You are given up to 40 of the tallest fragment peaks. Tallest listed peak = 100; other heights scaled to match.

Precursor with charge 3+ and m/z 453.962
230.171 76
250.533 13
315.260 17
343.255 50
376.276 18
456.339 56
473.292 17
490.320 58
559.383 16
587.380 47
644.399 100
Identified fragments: intact tag (230.17) | a1 (315.26) | b1 (343.26) | y1 (376.28) | b2 (456.34) | y2-NH3 (473.29) | y2 (490.32) | a3 (559.38) | b3 (587.38) | b4 (644.40)
Best hit: (+229.16)-LLMGLLNK(+229.16)
How sure: near certain, 99%
Mods: a TMT 6/10/11-plex tag on the N-terminus and a TMT 6/10/11-plex tag on K8 | Formula: C57[13C]8H116N12[15N]2O14S | Explained intensity: 97% | Cleavages seen: 6 of 7 | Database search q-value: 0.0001 | Protein match: Macrophage migration inhibitory factor (mif, Q0ZBR7) | Location: 79-86 | Taxon: Danio rerio | Neutral mass: 1358.864 Da

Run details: This one is from Danio rerio. The sample: material: testis; time: 21 days exposure. The protein sample was treated with trypsin for digestion. Acquired on Q Exactive.